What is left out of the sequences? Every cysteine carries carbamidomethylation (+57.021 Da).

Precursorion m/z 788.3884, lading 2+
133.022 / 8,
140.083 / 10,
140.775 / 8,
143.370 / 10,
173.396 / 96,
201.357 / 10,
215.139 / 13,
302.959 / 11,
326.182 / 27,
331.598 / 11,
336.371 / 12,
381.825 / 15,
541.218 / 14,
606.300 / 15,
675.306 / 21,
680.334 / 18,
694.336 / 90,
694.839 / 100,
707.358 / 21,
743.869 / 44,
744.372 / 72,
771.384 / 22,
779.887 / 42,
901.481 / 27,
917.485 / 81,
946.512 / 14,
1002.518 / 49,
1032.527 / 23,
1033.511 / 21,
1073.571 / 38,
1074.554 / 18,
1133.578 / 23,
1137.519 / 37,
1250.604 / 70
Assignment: ELAETDPLTGLM(ox)NR
Match confidence: probable, 90%
Calculated monoisotopic mass: 1574.7610 Da; Precursor error: +0.8 ppm; Matched intensity: 20%; Backbone bonds with an ion: 5 of 13; Species: Ferrimicrobium acidiphilum; Measured neutral mass: 1574.762 Da
Peaks accounted for:
- 215.139: a2
- 606.300: y5
- 707.358: y6
- 779.887: precursor-NH3 2+
- 917.485: y8
- 1032.527: y9
- 1133.578: y10

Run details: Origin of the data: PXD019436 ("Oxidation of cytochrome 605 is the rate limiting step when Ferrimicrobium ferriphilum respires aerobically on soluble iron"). The biological material was derived from Ferrimicrobium acidiphilum DSM 19497. Experimental condition: run type: fraction series; strain: DSM 19497; material: cells; fraction: basic reverse phase fraction 06. The protease here was trypsin. The peptide ions were fragmented by HCD; the mass spectrometer was Orbitrap Fusion.